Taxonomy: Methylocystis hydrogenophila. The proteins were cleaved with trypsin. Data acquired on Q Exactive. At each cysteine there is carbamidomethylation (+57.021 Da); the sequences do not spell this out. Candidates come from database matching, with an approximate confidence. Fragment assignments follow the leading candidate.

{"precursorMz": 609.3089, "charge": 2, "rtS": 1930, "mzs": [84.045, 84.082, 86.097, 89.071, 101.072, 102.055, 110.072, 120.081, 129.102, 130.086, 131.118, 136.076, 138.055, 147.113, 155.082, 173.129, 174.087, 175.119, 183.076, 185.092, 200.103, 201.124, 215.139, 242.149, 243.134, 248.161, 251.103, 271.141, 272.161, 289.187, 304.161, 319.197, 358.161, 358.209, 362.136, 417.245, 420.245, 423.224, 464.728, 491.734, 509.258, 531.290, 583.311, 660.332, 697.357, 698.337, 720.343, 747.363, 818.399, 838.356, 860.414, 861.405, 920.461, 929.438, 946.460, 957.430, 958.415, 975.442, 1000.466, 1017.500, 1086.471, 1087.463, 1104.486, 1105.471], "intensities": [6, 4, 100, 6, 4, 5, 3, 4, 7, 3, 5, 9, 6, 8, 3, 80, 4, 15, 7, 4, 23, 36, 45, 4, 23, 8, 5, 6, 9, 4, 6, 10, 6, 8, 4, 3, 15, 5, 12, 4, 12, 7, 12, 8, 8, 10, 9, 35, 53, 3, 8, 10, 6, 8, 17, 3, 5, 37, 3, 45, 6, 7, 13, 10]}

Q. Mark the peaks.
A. y1 (175.119) | y2 (304.161) | y3 (417.245) | y4 (531.290) | y5 (660.332) | y6 (747.363) | y7 (818.399) | y8 (946.460) | y9 (1017.500) | y9++ (509.258) | b2 (201.124) | b3 (272.161) | y8-NH3 (929.438) | y8-H2O++ (464.728) | y9-NH3 (1000.466) | a2 (173.129) | internal AQ (200.103) | internal IE-CO (215.139) | internal IE (243.134) | internal AQA (271.141) | immonium E-H2O (84.045) | immonium L/I (86.097) | immonium Q (101.072) | immonium E (102.055)

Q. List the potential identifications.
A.
1) SIAQASENIER: confident

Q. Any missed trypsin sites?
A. No missed sites.

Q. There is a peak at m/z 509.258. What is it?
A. m/z 509.258 is identified as y9++, representing the last 9 residues (AQASENIER), charge 2+.